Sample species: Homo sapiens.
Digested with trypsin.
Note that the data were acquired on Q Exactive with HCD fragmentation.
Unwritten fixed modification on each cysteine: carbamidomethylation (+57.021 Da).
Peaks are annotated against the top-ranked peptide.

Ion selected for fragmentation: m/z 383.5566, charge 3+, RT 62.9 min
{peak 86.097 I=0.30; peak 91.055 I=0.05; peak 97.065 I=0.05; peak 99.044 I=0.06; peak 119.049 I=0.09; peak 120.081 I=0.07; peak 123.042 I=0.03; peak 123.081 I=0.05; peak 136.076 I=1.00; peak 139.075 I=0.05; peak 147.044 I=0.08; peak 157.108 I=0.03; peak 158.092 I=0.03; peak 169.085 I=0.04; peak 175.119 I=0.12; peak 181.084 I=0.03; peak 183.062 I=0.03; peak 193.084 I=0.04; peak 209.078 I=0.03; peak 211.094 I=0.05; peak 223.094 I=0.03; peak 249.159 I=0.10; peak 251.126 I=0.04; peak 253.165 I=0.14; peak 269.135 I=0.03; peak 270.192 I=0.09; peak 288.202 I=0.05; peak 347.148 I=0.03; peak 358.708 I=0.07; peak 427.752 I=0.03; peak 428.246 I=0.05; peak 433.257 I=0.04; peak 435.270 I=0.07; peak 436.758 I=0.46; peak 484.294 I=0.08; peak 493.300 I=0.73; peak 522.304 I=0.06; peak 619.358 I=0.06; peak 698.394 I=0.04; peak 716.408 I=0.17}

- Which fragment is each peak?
  136.076 immonium Y
493.300 y8++
436.758 y7++
86.097 immonium L/I
716.408 y6
175.119 y1
249.159 a2
270.192 y2-H2O
484.294 y8-H2O++
358.708 y6++
120.081 immonium F
435.270 y3
522.304 y4
619.358 y5
428.246 y7-NH3++
288.202 y2
433.257 b3
698.394 y6-H2O
157.108 y1-H2O
158.092 y1-NH3
427.752 y7-H2O++

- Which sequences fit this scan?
  1. YLRPPSFLR (prob. 0.99)

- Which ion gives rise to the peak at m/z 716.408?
  m/z 716.408 is assigned as y6, that is, the last 6 residues (PPSFLR), charge 1+.

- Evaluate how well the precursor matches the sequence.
  The calculated m/z equals 383.5573; accordingly, the error equals -1.9 ppm.

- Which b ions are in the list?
  b3.

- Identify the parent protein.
  Alpha-crystallin B chain (CRYAB, P02511), residues 48 to 56.